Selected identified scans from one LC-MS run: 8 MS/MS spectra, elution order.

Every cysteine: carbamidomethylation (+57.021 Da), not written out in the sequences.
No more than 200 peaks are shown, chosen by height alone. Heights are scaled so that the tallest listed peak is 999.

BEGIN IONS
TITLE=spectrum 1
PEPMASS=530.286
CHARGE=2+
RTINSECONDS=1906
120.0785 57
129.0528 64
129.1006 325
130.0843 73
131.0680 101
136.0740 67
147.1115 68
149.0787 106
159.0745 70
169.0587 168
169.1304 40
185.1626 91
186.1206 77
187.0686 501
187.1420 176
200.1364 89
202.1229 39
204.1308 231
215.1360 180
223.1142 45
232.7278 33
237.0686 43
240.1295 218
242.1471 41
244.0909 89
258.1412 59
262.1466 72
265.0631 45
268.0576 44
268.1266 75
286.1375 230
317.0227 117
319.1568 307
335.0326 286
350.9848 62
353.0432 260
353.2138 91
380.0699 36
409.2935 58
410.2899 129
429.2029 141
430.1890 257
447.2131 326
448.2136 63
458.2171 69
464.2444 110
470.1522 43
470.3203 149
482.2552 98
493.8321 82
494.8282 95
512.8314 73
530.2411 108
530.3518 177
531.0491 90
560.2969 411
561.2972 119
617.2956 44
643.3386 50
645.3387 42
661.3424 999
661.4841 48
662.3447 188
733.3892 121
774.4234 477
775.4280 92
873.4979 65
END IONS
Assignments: 147.1115 [y1], 204.1308 [y2], 319.1568 [y3], 447.2131 [y4], 560.2969 [y5], 661.3424 [y6], 774.4234 [y7], 873.4979 [y8], 187.0686 [b2], 286.1375 [b3], 129.1006 [y1-H2O], 130.0843 [y1-NH3], 186.1206 [y2-H2O], 429.2029 [y4-H2O], 430.1890 [y4-NH3], 643.3386 [y6-H2O], 169.0587 [b2-H2O], 268.1266 [b3-H2O], 482.2552 [b5-H2O], 159.0745 [a2], 258.1412 [a3], 187.1420 [int(IT-CO)], 215.1360 [int(IT)], 242.1471 [int(IQ)], 244.0909 [int(QD)], 458.2171 [int(TIQD)], 448.2136 [y4 13C], 561.2972 [y5 13C], 662.3447 [y6 13C], 775.4280 [y7 13C]
Candidates:
- EGVITIQDGK | high, 99%
Cleavages seen: 8 of 9 | Residues the ladder does not order: E1-G2

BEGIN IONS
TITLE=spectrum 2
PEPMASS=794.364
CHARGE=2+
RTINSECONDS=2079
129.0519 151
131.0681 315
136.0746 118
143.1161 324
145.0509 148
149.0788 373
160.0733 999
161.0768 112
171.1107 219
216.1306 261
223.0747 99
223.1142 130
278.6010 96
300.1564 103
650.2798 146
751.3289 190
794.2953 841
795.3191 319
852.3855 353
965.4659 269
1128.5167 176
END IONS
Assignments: 852.3855 [y8], 965.4659 [y9], 171.1107 [b2], 300.1564 [b3], 143.1161 [a2], 136.0746 [imm(Y)]
Candidates:
- AVECYITTSSEAEK | fairly high, 90%
Cleavages seen: 4 of 13 | Residues the ladder does not order: A1-V2, C4-Y5, T7-K14

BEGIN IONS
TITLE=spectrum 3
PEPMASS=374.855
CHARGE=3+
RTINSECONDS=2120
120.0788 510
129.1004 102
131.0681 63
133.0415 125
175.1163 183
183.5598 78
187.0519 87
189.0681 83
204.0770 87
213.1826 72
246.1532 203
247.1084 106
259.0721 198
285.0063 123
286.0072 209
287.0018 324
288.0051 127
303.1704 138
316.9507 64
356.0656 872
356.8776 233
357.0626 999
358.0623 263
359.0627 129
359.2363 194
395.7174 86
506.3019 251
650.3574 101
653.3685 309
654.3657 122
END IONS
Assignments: 175.1163 [y1], 246.1532 [y2], 359.2363 [y3], 506.3019 [y4], 653.3685 [y5], 395.7174 [y6 2+], 133.0415 [a1], 204.0770 [a2], 120.0788 [imm(F)], 654.3657 [y5 13C]
Candidates:
- CATHFFIAR | high, 99%
Cleavages seen: 6 of 8 | Residues the ladder does not order: C1-T3

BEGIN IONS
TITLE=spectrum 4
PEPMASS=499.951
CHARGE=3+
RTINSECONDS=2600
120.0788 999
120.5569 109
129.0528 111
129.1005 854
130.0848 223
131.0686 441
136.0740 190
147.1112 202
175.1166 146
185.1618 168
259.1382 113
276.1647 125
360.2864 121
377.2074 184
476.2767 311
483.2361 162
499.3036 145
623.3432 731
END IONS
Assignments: 175.1166 [y1], 276.1647 [y2], 377.2074 [y3], 476.2767 [y4], 623.3432 [y5], 259.1382 [y2-NH3], 120.0788 [imm(F)]
Candidates:
- KFSGKDVIFVTTR | fairly high, 90%
Cleavages seen: 5 of 12 | Residues the ladder does not order: K1-I8

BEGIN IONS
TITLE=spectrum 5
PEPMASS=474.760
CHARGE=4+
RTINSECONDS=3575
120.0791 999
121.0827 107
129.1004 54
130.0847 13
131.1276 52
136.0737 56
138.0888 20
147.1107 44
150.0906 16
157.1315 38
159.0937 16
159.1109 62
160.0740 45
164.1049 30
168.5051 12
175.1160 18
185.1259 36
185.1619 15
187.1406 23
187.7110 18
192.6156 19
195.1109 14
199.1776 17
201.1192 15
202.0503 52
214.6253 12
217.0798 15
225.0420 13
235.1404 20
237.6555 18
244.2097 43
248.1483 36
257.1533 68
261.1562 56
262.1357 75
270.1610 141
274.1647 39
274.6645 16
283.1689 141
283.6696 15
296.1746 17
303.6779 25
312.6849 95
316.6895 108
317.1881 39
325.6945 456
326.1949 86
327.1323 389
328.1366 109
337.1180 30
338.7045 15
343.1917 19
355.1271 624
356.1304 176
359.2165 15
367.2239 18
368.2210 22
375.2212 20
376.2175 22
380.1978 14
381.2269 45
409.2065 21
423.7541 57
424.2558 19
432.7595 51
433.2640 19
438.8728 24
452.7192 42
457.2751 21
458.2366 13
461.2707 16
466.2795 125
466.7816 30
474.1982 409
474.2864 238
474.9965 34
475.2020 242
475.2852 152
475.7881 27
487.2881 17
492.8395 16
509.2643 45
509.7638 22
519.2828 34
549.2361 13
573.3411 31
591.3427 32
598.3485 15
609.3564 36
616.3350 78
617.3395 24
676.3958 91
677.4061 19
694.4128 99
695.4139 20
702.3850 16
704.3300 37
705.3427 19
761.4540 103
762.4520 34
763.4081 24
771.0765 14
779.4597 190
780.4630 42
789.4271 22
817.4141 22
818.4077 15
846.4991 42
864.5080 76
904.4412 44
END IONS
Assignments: 175.1160 [y1], 573.3411 [y5], 702.3850 [y6], 817.4141 [y7], 409.2065 [y7 2+], 904.4412 [y8], 452.7192 [y8 2+], 509.2643 [y9 2+], 616.3350 [y11 2+], 257.1533 [y2-NH3], 136.0737 [imm(Y)], 509.7638 [y9 2+ 13C]
Candidates:
- YKLPYTLLSDEGNKVR | fairly high, 90%
Cleavages seen: 7 of 15 | Residues the ladder does not order: Y1-Y5, T6-L7, G12-V15

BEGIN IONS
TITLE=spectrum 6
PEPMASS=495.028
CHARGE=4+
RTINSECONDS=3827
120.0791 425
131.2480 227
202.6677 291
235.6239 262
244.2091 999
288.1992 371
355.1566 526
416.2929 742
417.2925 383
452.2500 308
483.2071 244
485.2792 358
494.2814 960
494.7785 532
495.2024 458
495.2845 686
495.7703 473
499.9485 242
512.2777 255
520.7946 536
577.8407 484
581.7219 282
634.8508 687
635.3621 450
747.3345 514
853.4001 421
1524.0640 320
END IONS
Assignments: 416.2929 [y3], 485.2792 [y8 2+], 520.7946 [y9 2+], 634.8508 [y11 2+], 355.1566 [b4], 512.2777 [y9-NH3 2+], 417.2925 [y3 13C]
Candidates:
- GAPEQILDLANARPDLRK | fairly high, 90%
Cleavages seen: 5 of 17 | Residues the ladder does not order: G1-E4, Q5-L7, D8-L9, N11-D15, L16-K18

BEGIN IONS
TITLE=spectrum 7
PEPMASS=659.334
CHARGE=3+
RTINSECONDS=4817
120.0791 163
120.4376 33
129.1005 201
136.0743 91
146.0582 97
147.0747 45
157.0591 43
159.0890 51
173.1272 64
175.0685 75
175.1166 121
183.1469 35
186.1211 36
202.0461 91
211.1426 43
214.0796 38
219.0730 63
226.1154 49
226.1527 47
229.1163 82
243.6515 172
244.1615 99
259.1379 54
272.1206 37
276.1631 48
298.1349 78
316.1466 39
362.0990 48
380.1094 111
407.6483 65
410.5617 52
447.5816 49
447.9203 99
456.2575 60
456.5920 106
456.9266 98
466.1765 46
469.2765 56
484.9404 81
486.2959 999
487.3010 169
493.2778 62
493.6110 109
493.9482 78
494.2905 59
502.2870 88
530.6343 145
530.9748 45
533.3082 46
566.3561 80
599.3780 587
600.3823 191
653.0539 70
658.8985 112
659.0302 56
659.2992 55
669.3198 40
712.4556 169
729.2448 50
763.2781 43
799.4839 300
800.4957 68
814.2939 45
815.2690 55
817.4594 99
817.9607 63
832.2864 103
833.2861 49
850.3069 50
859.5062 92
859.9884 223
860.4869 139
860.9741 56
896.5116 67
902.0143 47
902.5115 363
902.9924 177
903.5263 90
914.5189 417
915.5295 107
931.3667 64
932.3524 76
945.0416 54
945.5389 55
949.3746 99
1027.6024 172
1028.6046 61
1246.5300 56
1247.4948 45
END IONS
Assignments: 175.1166 [y1], 276.1631 [y2], 486.2959 [y4], 243.6515 [y4 2+], 599.3780 [y5], 712.4556 [y6], 914.5189 [y8], 1027.6024 [y9], 175.0685 [b2], 763.2781 [b9], 850.3069 [b10], 949.3746 [b11], 259.1379 [y2-NH3], 186.1211 [y3-H2O 2+], 896.5116 [y8-H2O], 157.0591 [b2-H2O], 214.0796 [b3-H2O], 931.3667 [b11-H2O], 932.3524 [b11-NH3], 1247.4948 [b14-NH3], 147.0747 [a2], 183.1469 [int(IP-CO)], 211.1426 [int(IP)], 229.1163 [int(LD)], 298.1349 [int(LDS-H2O)], 316.1466 [int(LDS)], 487.3010 [y4 13C], 600.3823 [y5 13C], 915.5295 [y8 13C], 1028.6046 [y9 13C]
Candidates:
- SSGSGEGNSSVLDSIIPLTR | fairly high, 90%
Cleavages seen: 10 of 19 | Residues the ladder does not order: G3-S9, D13-S14, P17-L18

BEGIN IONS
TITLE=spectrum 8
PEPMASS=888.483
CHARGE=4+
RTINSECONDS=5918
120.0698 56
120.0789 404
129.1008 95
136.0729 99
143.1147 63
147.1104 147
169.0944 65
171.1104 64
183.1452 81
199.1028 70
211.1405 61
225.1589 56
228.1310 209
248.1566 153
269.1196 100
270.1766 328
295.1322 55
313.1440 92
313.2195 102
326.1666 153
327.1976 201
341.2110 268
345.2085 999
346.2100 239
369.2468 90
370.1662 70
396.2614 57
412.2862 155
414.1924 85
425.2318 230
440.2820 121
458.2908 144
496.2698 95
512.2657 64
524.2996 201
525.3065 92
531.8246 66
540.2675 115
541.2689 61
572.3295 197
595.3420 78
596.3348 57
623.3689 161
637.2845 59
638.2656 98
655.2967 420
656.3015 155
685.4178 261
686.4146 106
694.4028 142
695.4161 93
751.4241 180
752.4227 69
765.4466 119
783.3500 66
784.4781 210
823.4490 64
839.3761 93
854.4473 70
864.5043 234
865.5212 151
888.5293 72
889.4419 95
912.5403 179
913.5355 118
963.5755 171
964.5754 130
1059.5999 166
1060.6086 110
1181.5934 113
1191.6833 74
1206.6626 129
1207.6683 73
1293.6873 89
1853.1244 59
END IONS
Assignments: 147.1104 [y1], 248.1566 [y2], 345.2085 [y3], 458.2908 [y4], 572.3295 [y5], 685.4178 [y6], 784.4781 [y7], 912.5403 [y8], 1059.5999 [y9], 1206.6626 [y10], 1293.6873 [y11], 270.1766 [b3], 369.2468 [b4], 440.2820 [b5], 765.4466 [b8], 864.5043 [b9], 963.5755 [b10], 327.1976 [y3-H2O], 129.1008 [a2], 412.2862 [a5], 143.1147 [int(GL-CO)], 169.0944 [int(AP)], 171.1104 [int(GL)], 183.1452 [int(PI-CO)], 199.1028 [int(PT)], 211.1405 [int(PI)], 228.1310 [int(VQ)], 269.1196 [int(PGN)], 313.1440 [int(PSQ)], 326.1666 [int(PID)], 341.2110 [int(QVL)], 370.1662 [int(PGNT)], 414.1924 [int(PSQT)], 425.2318 [int(PIDV)], 524.2996 [int(PIDVV)], 540.2675 [int(PGNTGL)], 623.3689 [int(PIDVVV)], 120.0789 [imm(F)], 346.2100 [y3 13C], 525.3065 [int(PIDVV) 13C], 541.2689 [int(PGNTGL) 13C], 913.5355 [y8 13C], 964.5754 [b10 13C], 1060.6086 [y9 13C], 1207.6683 [y10 13C]
Candidates:
- VGLVAPIDVVVQPGNTGLDPSQTSFFQVLNIPTK | fairly high, 90%
Cleavages seen: 17 of 33 | Residues the ladder does not order: V1-L3, P6-D8, V11-T23

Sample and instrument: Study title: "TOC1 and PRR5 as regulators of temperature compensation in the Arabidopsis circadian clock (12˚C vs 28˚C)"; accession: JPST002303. The sample material stems from Arabidopsis thaliana. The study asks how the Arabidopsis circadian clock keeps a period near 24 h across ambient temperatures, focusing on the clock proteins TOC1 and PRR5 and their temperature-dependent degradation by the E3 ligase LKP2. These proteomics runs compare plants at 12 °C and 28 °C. Digestion was done with trypsin. Spectra from Orbitrap Exploris 480, fragmentation method HCD.